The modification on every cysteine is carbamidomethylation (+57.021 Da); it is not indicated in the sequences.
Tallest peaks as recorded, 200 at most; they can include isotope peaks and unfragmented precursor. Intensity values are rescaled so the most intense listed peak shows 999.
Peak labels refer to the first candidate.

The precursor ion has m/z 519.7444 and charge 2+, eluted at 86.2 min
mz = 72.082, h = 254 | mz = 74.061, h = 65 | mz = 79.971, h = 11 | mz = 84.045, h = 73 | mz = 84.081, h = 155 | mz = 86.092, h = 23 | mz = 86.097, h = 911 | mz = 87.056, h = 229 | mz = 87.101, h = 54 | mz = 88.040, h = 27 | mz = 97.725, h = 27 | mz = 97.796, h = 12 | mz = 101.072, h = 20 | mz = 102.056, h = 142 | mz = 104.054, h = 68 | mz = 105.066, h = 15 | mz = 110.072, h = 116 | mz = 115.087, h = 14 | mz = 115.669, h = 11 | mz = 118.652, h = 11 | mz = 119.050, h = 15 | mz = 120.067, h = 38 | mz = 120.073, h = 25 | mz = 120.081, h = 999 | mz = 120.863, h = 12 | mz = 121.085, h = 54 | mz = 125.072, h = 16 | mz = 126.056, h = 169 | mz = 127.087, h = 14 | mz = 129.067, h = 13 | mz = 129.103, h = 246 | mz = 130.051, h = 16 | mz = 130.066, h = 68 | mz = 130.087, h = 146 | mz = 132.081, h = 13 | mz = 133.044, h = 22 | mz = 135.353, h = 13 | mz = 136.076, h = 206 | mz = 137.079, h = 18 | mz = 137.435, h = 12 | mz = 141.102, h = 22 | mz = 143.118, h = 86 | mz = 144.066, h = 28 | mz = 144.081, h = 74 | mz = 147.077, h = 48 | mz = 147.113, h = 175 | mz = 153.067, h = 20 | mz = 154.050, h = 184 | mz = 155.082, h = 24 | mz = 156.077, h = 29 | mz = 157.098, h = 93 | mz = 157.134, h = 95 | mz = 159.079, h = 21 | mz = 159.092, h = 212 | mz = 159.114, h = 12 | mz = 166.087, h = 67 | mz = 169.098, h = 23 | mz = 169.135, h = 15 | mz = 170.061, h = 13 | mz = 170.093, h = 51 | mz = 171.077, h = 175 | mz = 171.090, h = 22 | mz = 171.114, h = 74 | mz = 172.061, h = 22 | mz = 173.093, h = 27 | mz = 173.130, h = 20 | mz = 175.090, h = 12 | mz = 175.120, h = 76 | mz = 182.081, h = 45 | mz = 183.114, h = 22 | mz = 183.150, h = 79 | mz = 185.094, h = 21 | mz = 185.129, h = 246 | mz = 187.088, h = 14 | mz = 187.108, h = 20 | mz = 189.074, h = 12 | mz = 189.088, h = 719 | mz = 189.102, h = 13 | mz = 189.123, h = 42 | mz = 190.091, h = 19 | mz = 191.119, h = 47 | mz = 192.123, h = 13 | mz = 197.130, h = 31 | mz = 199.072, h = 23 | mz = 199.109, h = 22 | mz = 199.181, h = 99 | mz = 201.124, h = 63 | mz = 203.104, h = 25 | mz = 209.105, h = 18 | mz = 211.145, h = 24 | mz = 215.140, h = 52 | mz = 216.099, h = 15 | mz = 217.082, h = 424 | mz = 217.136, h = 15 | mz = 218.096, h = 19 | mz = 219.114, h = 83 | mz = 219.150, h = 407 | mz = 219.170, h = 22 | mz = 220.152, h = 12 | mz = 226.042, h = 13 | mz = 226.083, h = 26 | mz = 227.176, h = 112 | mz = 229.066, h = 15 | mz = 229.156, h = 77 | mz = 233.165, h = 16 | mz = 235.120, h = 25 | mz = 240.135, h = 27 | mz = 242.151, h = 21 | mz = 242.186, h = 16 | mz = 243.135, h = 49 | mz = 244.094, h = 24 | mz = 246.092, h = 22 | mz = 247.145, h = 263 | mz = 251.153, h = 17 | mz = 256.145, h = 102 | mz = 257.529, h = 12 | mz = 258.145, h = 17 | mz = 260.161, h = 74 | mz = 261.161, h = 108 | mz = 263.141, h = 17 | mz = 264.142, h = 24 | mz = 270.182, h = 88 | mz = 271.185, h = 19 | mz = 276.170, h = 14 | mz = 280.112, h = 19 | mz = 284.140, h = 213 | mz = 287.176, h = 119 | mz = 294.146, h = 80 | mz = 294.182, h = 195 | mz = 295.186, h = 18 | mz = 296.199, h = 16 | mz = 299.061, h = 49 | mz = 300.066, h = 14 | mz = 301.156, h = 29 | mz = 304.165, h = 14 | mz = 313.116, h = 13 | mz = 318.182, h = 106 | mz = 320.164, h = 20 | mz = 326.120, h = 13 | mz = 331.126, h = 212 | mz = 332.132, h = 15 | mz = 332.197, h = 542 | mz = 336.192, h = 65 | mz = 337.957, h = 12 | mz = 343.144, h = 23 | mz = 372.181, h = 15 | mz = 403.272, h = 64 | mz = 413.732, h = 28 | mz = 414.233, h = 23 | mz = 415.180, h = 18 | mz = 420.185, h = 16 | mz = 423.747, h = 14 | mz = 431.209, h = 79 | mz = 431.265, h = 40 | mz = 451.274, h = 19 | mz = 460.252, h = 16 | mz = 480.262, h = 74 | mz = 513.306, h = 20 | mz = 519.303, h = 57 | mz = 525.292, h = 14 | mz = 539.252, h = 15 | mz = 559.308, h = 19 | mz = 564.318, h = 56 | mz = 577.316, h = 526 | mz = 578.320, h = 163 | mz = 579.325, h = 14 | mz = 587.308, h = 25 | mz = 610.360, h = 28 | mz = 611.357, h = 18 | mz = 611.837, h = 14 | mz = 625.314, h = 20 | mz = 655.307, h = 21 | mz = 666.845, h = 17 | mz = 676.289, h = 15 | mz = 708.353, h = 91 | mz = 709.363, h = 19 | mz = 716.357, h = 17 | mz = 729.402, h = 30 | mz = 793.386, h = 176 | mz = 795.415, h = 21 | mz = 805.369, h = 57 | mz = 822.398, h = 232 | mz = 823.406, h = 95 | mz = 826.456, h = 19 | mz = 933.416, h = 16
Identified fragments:
y1 147.113
y2 294.182
y3 480.262
y4 577.316
y5 708.353
y6 822.398
b2 217.082
b3 331.126
y1-H2O 129.103
y1-NH3 130.087
y2-H2O 276.170
y4-H2O 559.308
y6-NH3 805.369
b2-H2O 199.072
b3-H2O 313.116
a2 189.088
internal NMP 343.144
internal MPW 415.180
internal PWF 431.209
E-H2O immonium 84.045
K-NH3 immonium 84.081
N immonium 87.056
E immonium 102.056
M immonium 104.054
F immonium 120.081
W immonium 159.092
F immonium isotope 121.085
a2 isotope 190.091
y2 isotope 295.186
b3 isotope 332.132
y4 isotope 578.320
y4 2nd isotope 579.325
y5 isotope 709.363
y6 isotope 823.406
Peptide candidates:
#1 SENMPWFK [99%]
Modified residues: none | Chemical formula: C48H67N11O13S | Bonds covered: 6 of 7

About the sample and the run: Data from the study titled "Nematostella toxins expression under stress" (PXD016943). Origin (species): Nematostella vectensis. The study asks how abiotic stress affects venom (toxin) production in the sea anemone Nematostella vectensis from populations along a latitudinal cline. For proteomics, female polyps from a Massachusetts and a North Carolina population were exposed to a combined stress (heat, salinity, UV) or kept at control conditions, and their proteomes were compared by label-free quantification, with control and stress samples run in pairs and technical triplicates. Sample details: material: whole polyps (3 females pooled); strain: North Carolina population; treatment: control (20 °C, normal conditions). Protease: trypsin. Spectra from Q Exactive, fragmentation method HCD.